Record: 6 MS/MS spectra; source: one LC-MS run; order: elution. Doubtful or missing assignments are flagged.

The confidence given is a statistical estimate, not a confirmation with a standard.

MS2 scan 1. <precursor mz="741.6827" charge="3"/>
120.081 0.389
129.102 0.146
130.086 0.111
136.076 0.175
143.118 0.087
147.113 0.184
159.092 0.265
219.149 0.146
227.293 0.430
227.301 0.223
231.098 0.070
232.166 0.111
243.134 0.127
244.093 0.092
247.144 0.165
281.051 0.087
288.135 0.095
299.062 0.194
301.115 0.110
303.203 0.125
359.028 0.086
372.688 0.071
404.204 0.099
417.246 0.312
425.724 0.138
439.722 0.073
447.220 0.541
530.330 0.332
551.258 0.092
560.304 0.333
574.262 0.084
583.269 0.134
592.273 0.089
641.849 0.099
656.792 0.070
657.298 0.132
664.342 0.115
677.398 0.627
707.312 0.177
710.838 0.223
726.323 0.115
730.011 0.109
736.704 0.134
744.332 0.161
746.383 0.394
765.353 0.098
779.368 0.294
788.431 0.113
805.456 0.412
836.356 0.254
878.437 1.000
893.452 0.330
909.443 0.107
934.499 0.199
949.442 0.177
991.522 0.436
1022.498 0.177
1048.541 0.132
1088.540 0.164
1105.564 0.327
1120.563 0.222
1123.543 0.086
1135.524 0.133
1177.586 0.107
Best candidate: EGFGH[Oxidation]LSPTGTTEFWLGNEK (confidence 0.35)
Fragment annotation:
120.081 0.389 = F immonium
129.102 0.146 = y1-18
130.086 0.111 = y1-17
136.076 0.175 = n/a
143.118 0.087 = n/a
147.113 0.184 = y1
159.092 0.265 = W immonium
219.149 0.146 = n/a
227.293 0.430 = n/a
227.301 0.223 = n/a
231.098 0.070 = n/a
232.166 0.111 = n/a
243.134 0.127 = n/a
244.093 0.092 = n/a
247.144 0.165 = n/a
281.051 0.087 = n/a
288.135 0.095 = n/a
299.062 0.194 = n/a
301.115 0.110 = int GNE
303.203 0.125 = n/a
359.028 0.086 = n/a
372.688 0.071 = n/a
404.204 0.099 = n/a
417.246 0.312 = n/a
425.724 0.138 = n/a
439.722 0.073 = n/a
447.220 0.541 = y4
530.330 0.332 = n/a
551.258 0.092 = n/a
560.304 0.333 = y5
574.262 0.084 = n/a
583.269 0.134 = n/a
592.273 0.089 = b12-18^2
641.849 0.099 = n/a
656.792 0.070 = b13-18^2
657.298 0.132 = b6
664.342 0.115 = n/a
677.398 0.627 = n/a
707.312 0.177 = n/a
710.838 0.223 = n/a
726.323 0.115 = b7-18
730.011 0.109 = n/a
736.704 0.134 = n/a
744.332 0.161 = b7
746.383 0.394 = y6
765.353 0.098 = n/a
779.368 0.294 = n/a
788.431 0.113 = n/a
805.456 0.412 = n/a
836.356 0.254 = n/a
878.437 1.000 = n/a
893.452 0.330 = y7
909.443 0.107 = n/a
934.499 0.199 = n/a
949.442 0.177 = n/a
991.522 0.436 = n/a
1022.498 0.177 = y8
1048.541 0.132 = n/a
1088.540 0.164 = n/a
1105.564 0.327 = n/a
1120.563 0.222 = n/a
1123.543 0.086 = y9
1135.524 0.133 = n/a
1177.586 0.107 = n/a

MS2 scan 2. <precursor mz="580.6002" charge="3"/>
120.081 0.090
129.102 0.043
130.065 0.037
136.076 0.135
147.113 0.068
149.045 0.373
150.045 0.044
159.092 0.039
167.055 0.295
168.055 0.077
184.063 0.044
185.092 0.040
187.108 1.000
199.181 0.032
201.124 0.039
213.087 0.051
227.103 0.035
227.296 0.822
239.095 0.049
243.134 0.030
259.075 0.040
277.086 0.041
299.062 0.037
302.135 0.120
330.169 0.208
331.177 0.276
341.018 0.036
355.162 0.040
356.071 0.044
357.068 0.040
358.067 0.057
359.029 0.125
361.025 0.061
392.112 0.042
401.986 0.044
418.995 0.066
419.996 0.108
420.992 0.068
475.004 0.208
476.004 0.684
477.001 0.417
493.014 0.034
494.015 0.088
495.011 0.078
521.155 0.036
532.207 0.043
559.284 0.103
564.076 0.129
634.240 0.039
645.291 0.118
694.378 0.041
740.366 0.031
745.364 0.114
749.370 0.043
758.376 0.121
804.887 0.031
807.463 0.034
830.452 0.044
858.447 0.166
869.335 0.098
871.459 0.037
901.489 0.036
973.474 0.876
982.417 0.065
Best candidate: M[Oxidation]GPTELLIEM[Dioxidation]EDWK (confidence 0.25); or MGP[Oxidation]TELLIEMEDW[Dioxidation]K (confidence 0.05)
Localization is not certain.
Fragment annotation, assuming the first:
120.081 0.090 = n/a
129.102 0.043 = y1-18
130.065 0.037 = n/a
136.076 0.135 = n/a
147.113 0.068 = y1
149.045 0.373 = n/a
150.045 0.044 = n/a
159.092 0.039 = W immonium
167.055 0.295 = n/a
168.055 0.077 = n/a
184.063 0.044 = n/a
185.092 0.040 = n/a
187.108 1.000 = n/a
199.181 0.032 = n/a
201.124 0.039 = n/a
213.087 0.051 = n/a
227.103 0.035 = n/a
227.296 0.822 = n/a
239.095 0.049 = n/a
243.134 0.030 = n/a
259.075 0.040 = n/a
277.086 0.041 = n/a
299.062 0.037 = n/a
302.135 0.120 = n/a
330.169 0.208 = n/a
331.177 0.276 = n/a
341.018 0.036 = n/a
355.162 0.040 = n/a
356.071 0.044 = n/a
357.068 0.040 = n/a
358.067 0.057 = n/a
359.029 0.125 = n/a
361.025 0.061 = n/a
392.112 0.042 = n/a
401.986 0.044 = n/a
418.995 0.066 = n/a
419.996 0.108 = n/a
420.992 0.068 = n/a
475.004 0.208 = n/a
476.004 0.684 = n/a
477.001 0.417 = n/a
493.014 0.034 = n/a
494.015 0.088 = n/a
495.011 0.078 = n/a
521.155 0.036 = n/a
532.207 0.043 = b5
559.284 0.103 = n/a
564.076 0.129 = n/a
634.240 0.039 = n/a
645.291 0.118 = b6
694.378 0.041 = b7-64
740.366 0.031 = b7-18
745.364 0.114 = n/a
749.370 0.043 = n/a
758.376 0.121 = b7
804.887 0.031 = n/a
807.463 0.034 = b8-64
830.452 0.044 = n/a
858.447 0.166 = n/a
869.335 0.098 = y6
871.459 0.037 = b8
901.489 0.036 = n/a
973.474 0.876 = n/a
982.417 0.065 = y7

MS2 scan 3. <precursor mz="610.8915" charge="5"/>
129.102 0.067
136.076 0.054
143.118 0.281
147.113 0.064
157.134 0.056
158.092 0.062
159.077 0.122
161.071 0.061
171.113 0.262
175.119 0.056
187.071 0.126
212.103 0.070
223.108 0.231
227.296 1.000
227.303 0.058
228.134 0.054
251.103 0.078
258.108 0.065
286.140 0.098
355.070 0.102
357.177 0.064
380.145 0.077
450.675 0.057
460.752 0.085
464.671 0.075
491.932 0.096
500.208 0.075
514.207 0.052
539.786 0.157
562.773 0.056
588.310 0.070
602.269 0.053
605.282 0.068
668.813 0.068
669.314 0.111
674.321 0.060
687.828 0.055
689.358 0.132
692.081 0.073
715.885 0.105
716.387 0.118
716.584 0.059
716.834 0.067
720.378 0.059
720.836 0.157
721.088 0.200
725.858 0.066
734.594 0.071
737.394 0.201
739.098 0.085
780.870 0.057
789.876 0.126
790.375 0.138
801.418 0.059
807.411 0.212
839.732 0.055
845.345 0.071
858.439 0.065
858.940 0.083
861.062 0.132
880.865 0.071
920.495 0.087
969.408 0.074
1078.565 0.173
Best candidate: VADALTNAVAHVDDM[Oxidation]PNALSALSDLHAHK, carrying a calcium ion in place of two protons (+37.947 Da) at an undetermined site (confidence 0.40)
Fragment annotation:
129.102 0.067 = y1-18
136.076 0.054 = n/a
143.118 0.281 = a2
147.113 0.064 = y1
157.134 0.056 = n/a
158.092 0.062 = n/a
159.077 0.122 = n/a
161.071 0.061 = n/a
171.113 0.262 = b2
175.119 0.056 = n/a
187.071 0.126 = n/a
212.103 0.070 = n/a
223.108 0.231 = n/a
227.296 1.000 = n/a
227.303 0.058 = n/a
228.134 0.054 = n/a
251.103 0.078 = n/a
258.108 0.065 = int ADA
286.140 0.098 = b3
355.070 0.102 = n/a
357.177 0.064 = b4
380.145 0.077 = n/a
450.675 0.057 = n/a
460.752 0.085 = y8^2
464.671 0.075 = n/a
491.932 0.096 = y14^3
500.208 0.075 = n/a
514.207 0.052 = n/a
539.786 0.157 = y10^2
562.773 0.056 = n/a
588.310 0.070 = n/a
602.269 0.053 = n/a
605.282 0.068 = n/a
668.813 0.068 = n/a
669.314 0.111 = n/a
674.321 0.060 = n/a
687.828 0.055 = n/a
689.358 0.132 = n/a
692.081 0.073 = n/a
715.885 0.105 = n/a
716.387 0.118 = n/a
716.584 0.059 = n/a
716.834 0.067 = n/a
720.378 0.059 = y6
720.836 0.157 = n/a
721.088 0.200 = n/a
725.858 0.066 = n/a
734.594 0.071 = n/a
737.394 0.201 = y14^2
739.098 0.085 = n/a
780.870 0.057 = n/a
789.876 0.126 = n/a
790.375 0.138 = n/a
801.418 0.059 = n/a
807.411 0.212 = y7
839.732 0.055 = n/a
845.345 0.071 = n/a
858.439 0.065 = n/a
858.940 0.083 = n/a
861.062 0.132 = y24^3
880.865 0.071 = n/a
920.495 0.087 = y8
969.408 0.074 = n/a
1078.565 0.173 = y10

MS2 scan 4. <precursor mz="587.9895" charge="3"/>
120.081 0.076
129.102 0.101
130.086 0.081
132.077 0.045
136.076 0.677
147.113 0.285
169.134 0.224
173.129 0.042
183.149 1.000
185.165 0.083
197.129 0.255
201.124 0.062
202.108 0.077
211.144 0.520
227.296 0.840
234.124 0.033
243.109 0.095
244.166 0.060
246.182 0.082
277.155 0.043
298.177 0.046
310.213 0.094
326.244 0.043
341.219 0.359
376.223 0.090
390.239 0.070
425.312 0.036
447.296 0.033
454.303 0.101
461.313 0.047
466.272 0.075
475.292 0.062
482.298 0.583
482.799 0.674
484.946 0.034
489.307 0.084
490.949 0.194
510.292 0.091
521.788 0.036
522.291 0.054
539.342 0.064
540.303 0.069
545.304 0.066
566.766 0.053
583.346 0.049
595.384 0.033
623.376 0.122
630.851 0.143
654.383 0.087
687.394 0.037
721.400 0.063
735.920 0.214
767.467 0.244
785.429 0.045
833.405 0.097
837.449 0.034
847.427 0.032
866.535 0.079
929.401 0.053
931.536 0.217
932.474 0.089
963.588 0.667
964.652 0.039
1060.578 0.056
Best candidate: GAYPLSIEPIGVRFN[Deamidated]K (confidence 0.85)
Fragment annotation:
120.081 0.076 = F immonium
129.102 0.101 = y1-18
130.086 0.081 = y1-17
132.077 0.045 = n/a
136.076 0.677 = Y immonium
147.113 0.285 = y1
169.134 0.224 = n/a
173.129 0.042 = n/a
183.149 1.000 = n/a
185.165 0.083 = n/a
197.129 0.255 = n/a
201.124 0.062 = n/a
202.108 0.077 = n/a
211.144 0.520 = n/a
227.296 0.840 = n/a
234.124 0.033 = n/a
243.109 0.095 = n/a
244.166 0.060 = n/a
246.182 0.082 = n/a
277.155 0.043 = n/a
298.177 0.046 = n/a
310.213 0.094 = n/a
326.244 0.043 = n/a
341.219 0.359 = n/a
376.223 0.090 = n/a
390.239 0.070 = n/a
425.312 0.036 = n/a
447.296 0.033 = n/a
454.303 0.101 = n/a
461.313 0.047 = n/a
466.272 0.075 = y8^2
475.292 0.062 = n/a
482.298 0.583 = n/a
482.799 0.674 = n/a
484.946 0.034 = n/a
489.307 0.084 = n/a
490.949 0.194 = y13^3
510.292 0.091 = n/a
521.788 0.036 = y9-18^2
522.291 0.054 = n/a
539.342 0.064 = n/a
540.303 0.069 = n/a
545.304 0.066 = y14^3
566.766 0.053 = n/a
583.346 0.049 = n/a
595.384 0.033 = n/a
623.376 0.122 = n/a
630.851 0.143 = y11^2
654.383 0.087 = n/a
687.394 0.037 = y12^2
721.400 0.063 = y6
735.920 0.214 = y13^2
767.467 0.244 = n/a
785.429 0.045 = n/a
833.405 0.097 = n/a
837.449 0.034 = n/a
847.427 0.032 = n/a
866.535 0.079 = n/a
929.401 0.053 = n/a
931.536 0.217 = y8
932.474 0.089 = n/a
963.588 0.667 = n/a
964.652 0.039 = n/a
1060.578 0.056 = y9

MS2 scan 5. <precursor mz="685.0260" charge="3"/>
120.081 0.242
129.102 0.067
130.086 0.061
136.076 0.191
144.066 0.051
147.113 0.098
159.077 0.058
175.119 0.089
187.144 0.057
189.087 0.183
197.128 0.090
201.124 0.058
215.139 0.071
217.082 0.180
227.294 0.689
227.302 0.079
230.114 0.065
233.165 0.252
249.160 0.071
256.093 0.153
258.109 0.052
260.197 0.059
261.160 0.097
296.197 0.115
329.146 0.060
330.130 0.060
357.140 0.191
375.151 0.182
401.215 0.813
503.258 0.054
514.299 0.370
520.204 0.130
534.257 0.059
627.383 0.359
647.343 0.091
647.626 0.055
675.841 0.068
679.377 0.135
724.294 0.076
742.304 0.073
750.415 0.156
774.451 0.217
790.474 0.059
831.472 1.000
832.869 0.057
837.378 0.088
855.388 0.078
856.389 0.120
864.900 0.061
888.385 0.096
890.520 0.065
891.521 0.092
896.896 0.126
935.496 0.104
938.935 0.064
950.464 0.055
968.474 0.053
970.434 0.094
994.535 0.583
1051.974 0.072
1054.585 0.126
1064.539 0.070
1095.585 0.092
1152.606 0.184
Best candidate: LYQELLTQEGQASFQGLK (confidence 0.90)
Fragment annotation:
120.081 0.242 = F immonium
129.102 0.067 = y1-18
130.086 0.061 = y1-17
136.076 0.191 = Y immonium
144.066 0.051 = n/a
147.113 0.098 = y1
159.077 0.058 = n/a
175.119 0.089 = n/a
187.144 0.057 = n/a
189.087 0.183 = n/a
197.128 0.090 = n/a
201.124 0.058 = n/a
215.139 0.071 = n/a
217.082 0.180 = n/a
227.294 0.689 = n/a
227.302 0.079 = n/a
230.114 0.065 = n/a
233.165 0.252 = n/a
249.160 0.071 = a2
256.093 0.153 = n/a
258.109 0.052 = n/a
260.197 0.059 = y2
261.160 0.097 = n/a
296.197 0.115 = n/a
329.146 0.060 = n/a
330.130 0.060 = n/a
357.140 0.191 = n/a
375.151 0.182 = n/a
401.215 0.813 = n/a
503.258 0.054 = n/a
514.299 0.370 = n/a
520.204 0.130 = n/a
534.257 0.059 = b4
627.383 0.359 = n/a
647.343 0.091 = b5
647.626 0.055 = n/a
675.841 0.068 = n/a
679.377 0.135 = y6
724.294 0.076 = n/a
742.304 0.073 = n/a
750.415 0.156 = y7
774.451 0.217 = n/a
790.474 0.059 = n/a
831.472 1.000 = n/a
832.869 0.057 = n/a
837.378 0.088 = n/a
855.388 0.078 = n/a
856.389 0.120 = n/a
864.900 0.061 = n/a
888.385 0.096 = n/a
890.520 0.065 = n/a
891.521 0.092 = n/a
896.896 0.126 = n/a
935.496 0.104 = y9
938.935 0.064 = n/a
950.464 0.055 = n/a
968.474 0.053 = n/a
970.434 0.094 = n/a
994.535 0.583 = n/a
1051.974 0.072 = n/a
1054.585 0.126 = n/a
1064.539 0.070 = y10
1095.585 0.092 = n/a
1152.606 0.184 = n/a

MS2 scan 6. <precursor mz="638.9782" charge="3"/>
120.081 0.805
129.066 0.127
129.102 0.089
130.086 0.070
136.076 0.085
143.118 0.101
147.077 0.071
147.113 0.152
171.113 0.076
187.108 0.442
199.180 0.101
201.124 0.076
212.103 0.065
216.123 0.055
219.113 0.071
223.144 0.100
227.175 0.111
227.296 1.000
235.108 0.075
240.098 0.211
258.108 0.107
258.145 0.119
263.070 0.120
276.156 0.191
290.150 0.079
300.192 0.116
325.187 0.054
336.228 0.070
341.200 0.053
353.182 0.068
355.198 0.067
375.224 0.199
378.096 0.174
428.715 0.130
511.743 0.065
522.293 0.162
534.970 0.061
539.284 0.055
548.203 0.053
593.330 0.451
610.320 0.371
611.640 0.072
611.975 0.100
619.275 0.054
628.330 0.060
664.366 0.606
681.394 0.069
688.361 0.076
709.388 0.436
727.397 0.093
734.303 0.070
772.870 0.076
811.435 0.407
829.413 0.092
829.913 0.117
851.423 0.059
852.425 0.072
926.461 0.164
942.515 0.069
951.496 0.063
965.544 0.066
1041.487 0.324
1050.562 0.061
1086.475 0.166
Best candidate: EQLK[Carboxymethyl]AVM[Oxidation]DDFAAFVEK (confidence 0.75)
Fragment annotation:
120.081 0.805 = F immonium
129.066 0.127 = n/a
129.102 0.089 = y1-18
130.086 0.070 = y1-17
136.076 0.085 = n/a
143.118 0.101 = int AV-28
147.077 0.071 = n/a
147.113 0.152 = y1
171.113 0.076 = int AV
187.108 0.442 = n/a
199.180 0.101 = n/a
201.124 0.076 = n/a
212.103 0.065 = n/a
216.123 0.055 = n/a
219.113 0.071 = int FA
223.144 0.100 = n/a
227.175 0.111 = n/a
227.296 1.000 = n/a
235.108 0.075 = n/a
240.098 0.211 = b2-18
258.108 0.107 = b2
258.145 0.119 = y2-18
263.070 0.120 = int M[Oxidation]D
276.156 0.191 = y2
290.150 0.079 = int FAA
300.192 0.116 = int LK[Carboxymethyl]
325.187 0.054 = n/a
336.228 0.070 = n/a
341.200 0.053 = n/a
353.182 0.068 = b3-18
355.198 0.067 = b6-18^2
375.224 0.199 = y3
378.096 0.174 = int M[Oxidation]DD
428.715 0.130 = b7-18^2
511.743 0.065 = n/a
522.293 0.162 = y4
534.970 0.061 = n/a
539.284 0.055 = b4-18
548.203 0.053 = n/a
593.330 0.451 = y5
610.320 0.371 = b5-18
611.640 0.072 = n/a
611.975 0.100 = n/a
619.275 0.054 = n/a
628.330 0.060 = b5
664.366 0.606 = y6
681.394 0.069 = n/a
688.361 0.076 = n/a
709.388 0.436 = b6-18
727.397 0.093 = b6
734.303 0.070 = n/a
772.870 0.076 = y13^2
811.435 0.407 = y7
829.413 0.092 = y14^2
829.913 0.117 = y14^2+i
851.423 0.059 = n/a
852.425 0.072 = n/a
926.461 0.164 = y8
942.515 0.069 = n/a
951.496 0.063 = n/a
965.544 0.066 = n/a
1041.487 0.324 = y9
1050.562 0.061 = n/a
1086.475 0.166 = b9-18

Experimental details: Species sampled: Homo sapiens. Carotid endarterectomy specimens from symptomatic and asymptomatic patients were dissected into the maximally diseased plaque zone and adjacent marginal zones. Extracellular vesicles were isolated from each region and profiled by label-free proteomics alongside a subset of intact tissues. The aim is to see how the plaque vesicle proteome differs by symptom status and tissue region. Digest: trypsin. Setup: Orbitrap Exploris 480, HCD.